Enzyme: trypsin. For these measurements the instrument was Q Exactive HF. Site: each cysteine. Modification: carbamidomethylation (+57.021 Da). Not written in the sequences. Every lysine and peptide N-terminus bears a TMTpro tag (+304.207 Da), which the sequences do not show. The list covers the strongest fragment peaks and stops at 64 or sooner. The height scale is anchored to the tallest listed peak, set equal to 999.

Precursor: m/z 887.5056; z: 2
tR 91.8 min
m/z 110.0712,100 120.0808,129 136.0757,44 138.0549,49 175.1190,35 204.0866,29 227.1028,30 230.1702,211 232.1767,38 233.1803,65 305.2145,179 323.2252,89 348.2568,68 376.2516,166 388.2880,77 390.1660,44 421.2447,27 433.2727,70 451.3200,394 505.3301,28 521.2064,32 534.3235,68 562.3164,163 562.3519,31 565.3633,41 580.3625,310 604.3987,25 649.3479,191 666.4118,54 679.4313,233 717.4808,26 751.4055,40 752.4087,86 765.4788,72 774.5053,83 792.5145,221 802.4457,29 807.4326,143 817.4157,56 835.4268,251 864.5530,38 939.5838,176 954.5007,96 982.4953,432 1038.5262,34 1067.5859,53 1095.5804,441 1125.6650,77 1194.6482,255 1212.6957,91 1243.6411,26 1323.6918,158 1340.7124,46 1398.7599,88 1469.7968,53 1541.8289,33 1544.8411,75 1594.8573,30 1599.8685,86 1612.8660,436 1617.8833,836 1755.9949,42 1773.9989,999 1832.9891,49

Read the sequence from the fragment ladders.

A precursor at m/z 887.5056 with charge 2+ means a neutral mass of 1772.997 Da.

y series, C-terminal residue first, counted from water plus a proton (19.018):
y1 451.3200: +432.3022 = K(+304.21)
y2 580.3625: +129.0425 = E
y3 679.4313: +99.0688 = V
y4 792.5145: +113.0832 = L/I
y5 939.5838: +147.0693 = F
y6 1125.6650: +186.0812 = W
y7 1212.6957: +87.0307 = S
y ion 1398.7599: +186.0642 = a gap (could be W, or A + D, or E + G, in either order)
Step from the last y ion to MH+: 375.24 = A with the terminal +304.21

b ions, from the N-terminus, starting at a proton (1.007):
b1 376.2516: +375.2443 = A with the terminal +304.21
b2 433.2727: +57.0211 = G
b3 562.3164: +129.0437 = E
b4 649.3479: +87.0315 = S
b5 835.4268: +186.0789 = W
b6 982.4953: +147.0685 = F
b7 1095.5804: +113.0851 = L/I
b8 1194.6482: +99.0678 = V
b9 1323.6918: +129.0436 = E
MH+ less water exceeds the last b ion by 432.30, corresponding to K(+304.21)

The matched peptide reads AGESWFLVEK and has a calculated mass of 1772.996 Da. The mass differences alone cannot distinguish L from I.

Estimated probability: 99%
Fragment ions: 1774.00 (precursor), 1095.58 (b7), 982.50 (b6), 451.32 (y1), 580.36 (y2), 1194.65 (b8), 835.43 (b5), 679.43 (y3), 792.51 (y4), 649.35 (b4), 305.21 (tag ion), 939.58 (y5), 376.25 (b1), 562.32 (b3), 1323.69 (b9), 807.43 (a5), 120.08 (imm F), 954.50 (a6), 1212.70 (y7), 1398.76 (y9), 774.51 (y4-H2O), 1125.67 (y6), 433.27 (b2), 348.26 (a1), 534.32 (a3), 817.42 (b5-H2O), 1067.59 (a7), 562.35 (y2-H2O)